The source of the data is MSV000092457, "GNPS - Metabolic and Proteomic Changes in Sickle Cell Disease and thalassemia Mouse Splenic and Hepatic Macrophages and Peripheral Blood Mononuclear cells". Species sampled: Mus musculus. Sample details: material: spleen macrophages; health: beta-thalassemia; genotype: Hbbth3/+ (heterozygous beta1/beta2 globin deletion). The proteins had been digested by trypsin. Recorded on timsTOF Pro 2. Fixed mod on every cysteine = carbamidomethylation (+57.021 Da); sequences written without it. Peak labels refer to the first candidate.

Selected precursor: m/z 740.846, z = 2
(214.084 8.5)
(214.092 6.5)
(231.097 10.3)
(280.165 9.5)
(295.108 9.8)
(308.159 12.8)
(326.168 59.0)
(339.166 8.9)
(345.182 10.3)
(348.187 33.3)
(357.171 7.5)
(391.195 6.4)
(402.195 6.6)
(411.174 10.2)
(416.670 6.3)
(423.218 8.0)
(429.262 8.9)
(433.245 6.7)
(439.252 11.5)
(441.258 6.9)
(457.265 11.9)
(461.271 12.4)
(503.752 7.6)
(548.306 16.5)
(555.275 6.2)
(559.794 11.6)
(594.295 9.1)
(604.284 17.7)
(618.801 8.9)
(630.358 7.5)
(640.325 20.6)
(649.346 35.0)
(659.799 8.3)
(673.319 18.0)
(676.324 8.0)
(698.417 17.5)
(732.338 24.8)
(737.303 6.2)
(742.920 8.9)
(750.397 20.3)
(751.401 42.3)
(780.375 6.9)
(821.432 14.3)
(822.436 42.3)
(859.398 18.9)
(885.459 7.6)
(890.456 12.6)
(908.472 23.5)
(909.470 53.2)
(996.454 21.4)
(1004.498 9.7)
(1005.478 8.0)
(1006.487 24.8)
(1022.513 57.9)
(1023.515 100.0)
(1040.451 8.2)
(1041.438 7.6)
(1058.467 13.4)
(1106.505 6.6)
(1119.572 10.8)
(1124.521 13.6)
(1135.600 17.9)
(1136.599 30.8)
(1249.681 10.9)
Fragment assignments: 732.338 -> parent-NH3++, 996.454 -> y7, 859.398 -> y6, 673.319 -> y5, 604.284 -> b5-H2O, 1124.521 -> y8, 1058.467 -> b8, 339.166 -> b3-H2O, 1040.451 -> b8-H2O, 676.324 -> y10++, 423.218 -> y3, 1041.438 -> b8-NH3, 1106.505 -> y8-H2O
Candidate: ENLQHWSYFEK, 99%
Mods: none
Theoretical neutral mass: 1479.6783 Da
Backbone bonds with an ion: 6 of 10
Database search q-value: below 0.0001
Protein: ADP-ribosylhydrolase ARH1 (Adprh, P54923)
Organism: Mus musculus
Order taken from the database: N2-L3, S7-Y8, F9-K11
Looks chimeric with: ETLLNSATTSLNSK [z=2] - 231.097 -> b2, 348.187 -> y3, 457.265 -> b4, 461.271 -> y4, 548.306 -> y5, 649.346 -> y6, 750.397 -> y7, 821.432 -> y8, 908.472 -> y9, 1022.513 -> y10, 1135.600 -> y11